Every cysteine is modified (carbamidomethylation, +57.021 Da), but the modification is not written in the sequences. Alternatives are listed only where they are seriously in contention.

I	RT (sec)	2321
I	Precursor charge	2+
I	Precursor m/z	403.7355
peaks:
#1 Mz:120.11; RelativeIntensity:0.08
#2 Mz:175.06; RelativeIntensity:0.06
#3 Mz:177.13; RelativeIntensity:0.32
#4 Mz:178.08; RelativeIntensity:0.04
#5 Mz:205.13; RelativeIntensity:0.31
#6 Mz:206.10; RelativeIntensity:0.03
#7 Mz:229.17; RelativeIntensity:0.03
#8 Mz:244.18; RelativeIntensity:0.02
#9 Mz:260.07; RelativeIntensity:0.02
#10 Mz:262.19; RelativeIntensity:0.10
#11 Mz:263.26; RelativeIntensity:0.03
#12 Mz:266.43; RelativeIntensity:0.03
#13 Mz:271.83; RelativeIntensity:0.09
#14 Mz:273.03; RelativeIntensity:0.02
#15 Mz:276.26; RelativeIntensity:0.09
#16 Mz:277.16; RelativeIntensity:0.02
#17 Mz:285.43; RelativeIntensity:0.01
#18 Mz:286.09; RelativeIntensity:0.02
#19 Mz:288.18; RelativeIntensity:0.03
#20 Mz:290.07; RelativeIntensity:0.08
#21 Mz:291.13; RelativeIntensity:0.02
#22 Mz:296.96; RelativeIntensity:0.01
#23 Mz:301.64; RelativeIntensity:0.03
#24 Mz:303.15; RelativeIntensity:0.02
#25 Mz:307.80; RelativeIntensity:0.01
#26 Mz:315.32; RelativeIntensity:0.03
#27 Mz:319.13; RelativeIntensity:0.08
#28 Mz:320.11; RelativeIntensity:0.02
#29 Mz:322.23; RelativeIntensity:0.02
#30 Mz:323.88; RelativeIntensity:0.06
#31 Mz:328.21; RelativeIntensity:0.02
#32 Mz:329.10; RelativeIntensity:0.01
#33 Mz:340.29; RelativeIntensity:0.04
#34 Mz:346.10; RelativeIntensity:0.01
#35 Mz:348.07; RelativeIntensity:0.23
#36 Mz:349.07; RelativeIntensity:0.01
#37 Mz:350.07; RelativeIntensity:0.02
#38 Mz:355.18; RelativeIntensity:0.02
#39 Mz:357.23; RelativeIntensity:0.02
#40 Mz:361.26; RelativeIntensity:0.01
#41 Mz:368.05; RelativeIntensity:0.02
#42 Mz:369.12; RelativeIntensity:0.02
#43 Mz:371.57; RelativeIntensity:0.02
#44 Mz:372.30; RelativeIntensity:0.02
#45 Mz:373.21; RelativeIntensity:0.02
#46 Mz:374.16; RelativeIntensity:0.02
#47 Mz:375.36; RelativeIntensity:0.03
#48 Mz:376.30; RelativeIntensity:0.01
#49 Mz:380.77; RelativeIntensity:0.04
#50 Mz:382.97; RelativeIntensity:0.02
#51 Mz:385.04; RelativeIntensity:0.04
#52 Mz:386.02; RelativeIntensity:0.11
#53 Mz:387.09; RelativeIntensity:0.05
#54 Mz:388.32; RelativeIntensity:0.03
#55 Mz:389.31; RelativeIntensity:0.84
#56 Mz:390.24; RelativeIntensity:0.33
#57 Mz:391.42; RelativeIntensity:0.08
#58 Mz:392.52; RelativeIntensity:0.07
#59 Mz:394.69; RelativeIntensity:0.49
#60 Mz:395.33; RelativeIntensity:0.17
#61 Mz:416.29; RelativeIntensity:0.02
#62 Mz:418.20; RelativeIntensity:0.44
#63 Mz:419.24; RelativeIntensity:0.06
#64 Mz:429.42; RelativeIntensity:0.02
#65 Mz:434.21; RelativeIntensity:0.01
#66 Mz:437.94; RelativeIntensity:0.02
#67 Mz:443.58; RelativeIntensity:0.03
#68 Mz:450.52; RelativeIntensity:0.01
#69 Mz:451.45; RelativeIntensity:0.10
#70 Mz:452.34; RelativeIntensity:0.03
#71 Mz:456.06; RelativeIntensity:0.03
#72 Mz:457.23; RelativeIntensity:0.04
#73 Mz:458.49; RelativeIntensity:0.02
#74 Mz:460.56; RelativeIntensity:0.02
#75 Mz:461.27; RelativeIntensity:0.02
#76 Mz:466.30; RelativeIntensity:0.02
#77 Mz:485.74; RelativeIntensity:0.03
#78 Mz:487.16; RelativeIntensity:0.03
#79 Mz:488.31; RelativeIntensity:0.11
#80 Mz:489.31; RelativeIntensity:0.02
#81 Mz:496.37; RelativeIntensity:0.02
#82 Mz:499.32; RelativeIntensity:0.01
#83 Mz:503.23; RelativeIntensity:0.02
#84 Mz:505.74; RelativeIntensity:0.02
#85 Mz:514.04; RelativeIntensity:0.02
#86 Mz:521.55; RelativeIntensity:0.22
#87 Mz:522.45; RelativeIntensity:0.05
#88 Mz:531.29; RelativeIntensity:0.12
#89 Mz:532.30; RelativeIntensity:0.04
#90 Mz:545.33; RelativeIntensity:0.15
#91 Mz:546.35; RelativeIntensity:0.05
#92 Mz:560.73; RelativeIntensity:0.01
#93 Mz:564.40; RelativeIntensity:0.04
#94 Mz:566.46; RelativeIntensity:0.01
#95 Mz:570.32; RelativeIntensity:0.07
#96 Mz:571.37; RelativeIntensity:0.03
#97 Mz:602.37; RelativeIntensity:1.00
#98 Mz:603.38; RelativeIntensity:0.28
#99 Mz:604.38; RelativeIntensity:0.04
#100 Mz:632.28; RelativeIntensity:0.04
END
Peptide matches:
#1 GFGGVITR	99%
Formula: C36H59N11O10
Calculated monoisotopic mass: 805.4446 Da
Precursor error: +14.6 ppm
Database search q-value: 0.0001
Fragment ions:
| m/z | ion |
|---|---|
| 120.11 | Imm-F |
| 175.06 | y1 |
| 177.13 | a2 |
| 205.13 | b2 |
| 244.18 | b3-18 |
| 262.19 | b3 |
| 276.26 | y2 |
| 319.13 | b4 |
| 389.31 | y3 |
| 394.69 | precursor-18^2 |
| 418.20 | b5 |
| 419.24 | b5 13C |
| 488.31 | y4 |
| 489.31 | y4 13C |
| 531.29 | b6 |
| 532.30 | b6 13C |
| 545.33 | y5 |
| 546.35 | y5 13C |
| 602.37 | y6 |
| 603.38 | y6 13C |
| 632.28 | b7 |

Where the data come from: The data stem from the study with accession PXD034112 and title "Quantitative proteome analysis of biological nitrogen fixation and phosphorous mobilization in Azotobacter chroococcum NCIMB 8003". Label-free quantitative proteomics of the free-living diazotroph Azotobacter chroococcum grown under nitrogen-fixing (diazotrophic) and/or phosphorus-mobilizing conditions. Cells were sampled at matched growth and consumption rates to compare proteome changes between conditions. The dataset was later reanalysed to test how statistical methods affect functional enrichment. The sample: organism: Azotobacter chroococcum; strain: NCIMB 8003; material: cells. The proteins had been digested by trypsin. These are CID spectra acquired on Orbitrap Fusion. Fragment tolerance: 0.5 m/z.